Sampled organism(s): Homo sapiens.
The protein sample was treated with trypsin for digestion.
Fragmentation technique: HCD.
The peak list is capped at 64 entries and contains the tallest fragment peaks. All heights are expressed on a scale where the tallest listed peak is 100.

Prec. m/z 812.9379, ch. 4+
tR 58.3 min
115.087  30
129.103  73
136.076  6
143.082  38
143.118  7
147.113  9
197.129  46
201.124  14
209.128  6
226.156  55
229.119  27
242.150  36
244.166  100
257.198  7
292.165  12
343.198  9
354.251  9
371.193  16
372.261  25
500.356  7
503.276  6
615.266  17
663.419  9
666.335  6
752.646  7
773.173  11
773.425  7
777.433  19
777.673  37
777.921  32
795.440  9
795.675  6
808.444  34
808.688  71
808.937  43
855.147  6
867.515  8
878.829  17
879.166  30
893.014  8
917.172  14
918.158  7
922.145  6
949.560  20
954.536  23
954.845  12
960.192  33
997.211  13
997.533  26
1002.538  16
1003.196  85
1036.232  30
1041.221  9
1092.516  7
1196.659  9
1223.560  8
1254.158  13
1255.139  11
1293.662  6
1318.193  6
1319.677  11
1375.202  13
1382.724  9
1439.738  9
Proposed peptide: AAVEEDAYSRMKLVLRWYLSGFYKKPK
Assignment confidence: 0.99
Modifications: none; Chemical formula: C152H234N38O39S; Explained intensity: 73%; Bond coverage: 15 of 26; Protein match: Oxysterol-binding protein-related protein 5 (OSBPL5, Q9H0X9); Position in protein: 416-442; Taxon: Homo sapiens; Order not shown by the fragments: Y8-K12, V14-L19, G21-F22
Assigned peaks: 147.113 [y1], 244.166 [y2], 372.261 [y3], 500.356 [y4], 663.419 [y5], 867.515 [y7], 954.536 [y8], 893.014 [y14++], 949.560 [y15++], 855.147 [y20+++], 878.829 [y21+++], 917.172 [y22+++], 960.192 [y23+++], 1003.196 [y24+++], 1036.232 [y25+++], 143.082 [b2], 242.150 [b3], 371.193 [b4], 615.266 [b6], 1293.662 [b22++], 1375.202 [b23++], 1002.538 [b25+++], 129.103 [y1-H2O], 226.156 [y2-H2O], 354.251 [y3-H2O], 115.087 [a2], 343.198 [a4], 808.444 [p-H2O++++], 808.688 [p-NH3++++], 201.124 [int. LS], 229.119 [int. VE], 257.198 [int. KK], 292.165 [int. YK], 503.276 [int. SRMK], 136.076 [immonium Y], 808.937 [p-NH3++++ isotope], 879.166 [y21+++ isotope]